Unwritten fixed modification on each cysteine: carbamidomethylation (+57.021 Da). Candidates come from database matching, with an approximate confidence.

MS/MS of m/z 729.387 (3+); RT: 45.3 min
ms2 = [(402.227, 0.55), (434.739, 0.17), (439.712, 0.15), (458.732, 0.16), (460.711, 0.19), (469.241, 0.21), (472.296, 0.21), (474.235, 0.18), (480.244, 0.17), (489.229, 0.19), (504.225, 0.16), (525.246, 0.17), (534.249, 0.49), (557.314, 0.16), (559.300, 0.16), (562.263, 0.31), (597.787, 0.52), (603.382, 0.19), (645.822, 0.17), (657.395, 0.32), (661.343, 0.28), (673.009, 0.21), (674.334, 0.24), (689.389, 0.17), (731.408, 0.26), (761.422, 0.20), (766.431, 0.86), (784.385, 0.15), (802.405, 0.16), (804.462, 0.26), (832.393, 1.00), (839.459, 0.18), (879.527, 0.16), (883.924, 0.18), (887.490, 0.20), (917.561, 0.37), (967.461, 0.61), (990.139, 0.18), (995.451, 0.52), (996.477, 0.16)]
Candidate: TGRPFTGDYAGALLYETLIK - 0.90
PTMs: none | Elemental formula: C101H156N24O30 | Calculated mass: 2185.1419 Da | Explained intensity: 44% | Bond coverage: 8 of 19 | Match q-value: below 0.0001 | Species: Caulobacter vibrioides | Measured neutral mass: 2185.139 Da
Peaks accounted for:
m/z 489.23: b9-H2O++
m/z 525.25: b10-NH3++
m/z 559.30: b5
m/z 562.26: b11++
m/z 597.79: b12++
m/z 603.38: y5
m/z 645.82: b13-NH3++
m/z 766.43: y6
m/z 832.39: b8
m/z 879.53: y7
m/z 967.46: a9
m/z 995.45: b9

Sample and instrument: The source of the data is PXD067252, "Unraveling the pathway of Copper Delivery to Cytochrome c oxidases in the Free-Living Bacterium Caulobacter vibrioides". Organism(s): Caulobacter vibrioides NA1000. Sample details: strain: NA1000; material: whole cells. Digestion enzyme: trypsin. Recorded on timsTOF Pro.